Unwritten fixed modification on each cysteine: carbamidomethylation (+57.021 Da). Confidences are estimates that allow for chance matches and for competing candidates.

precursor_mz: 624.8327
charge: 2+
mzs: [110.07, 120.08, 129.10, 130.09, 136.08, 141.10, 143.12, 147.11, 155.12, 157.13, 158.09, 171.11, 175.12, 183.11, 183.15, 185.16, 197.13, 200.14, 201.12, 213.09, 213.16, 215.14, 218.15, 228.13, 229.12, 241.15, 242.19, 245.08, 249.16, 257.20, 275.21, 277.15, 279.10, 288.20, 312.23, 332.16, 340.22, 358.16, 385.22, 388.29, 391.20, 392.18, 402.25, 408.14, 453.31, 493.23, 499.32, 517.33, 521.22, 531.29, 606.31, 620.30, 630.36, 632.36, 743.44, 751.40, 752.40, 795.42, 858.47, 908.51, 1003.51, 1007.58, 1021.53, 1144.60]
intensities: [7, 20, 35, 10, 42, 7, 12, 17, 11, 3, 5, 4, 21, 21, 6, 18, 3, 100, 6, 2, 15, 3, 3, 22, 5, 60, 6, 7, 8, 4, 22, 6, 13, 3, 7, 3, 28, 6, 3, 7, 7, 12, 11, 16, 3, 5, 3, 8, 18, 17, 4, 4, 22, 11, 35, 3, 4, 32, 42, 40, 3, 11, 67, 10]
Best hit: NLYDLVENLR, probability 0.99
PTMs: none; Elemental formula: C55H89N15O18; Theoretical neutral mass: 1247.6510 Da; Intensity explained: 50%; Backbone bonds with an ion: 8 of 9; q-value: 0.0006; Precursor neutral mass: 1247.651 Da; Stretches of unproven order: N1-L2
Fragment annotation: imm(Y) = 136.08 | y1-17 = 158.09 | y1 = 175.12 | LV-28 internal = 185.16 | a2 = 200.14 | DL-28 internal = 201.12 | LV internal = 213.16 | b2 = 228.13 | DL internal = 229.12 | LY-28 internal = 249.16 | LY internal = 277.15 | YD internal = 279.10 | y2 = 288.20 | y3-17 = 385.22 | b3 = 391.20 | LYD internal = 392.18 | y3 = 402.25 | y4 = 531.29 | y5 = 630.36 | y6 = 743.44 | y7 = 858.47 | y8-18 = 1003.51 | y8 = 1021.53

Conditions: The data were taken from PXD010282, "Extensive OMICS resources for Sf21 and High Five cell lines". Organisms in this study: Spodoptera frugiperda and Trichoplusia ni. Experimental condition: strain: Sf21; material: cells; extract: tryptic peptides, high pH reversed-phase prefractionated; method: MaxQuant Andromeda peak list, HCD FTMS. The protease used was trypsin. Peaks come from MaxQuant's processed lists, in which most multiply charged fragments are given as 1+.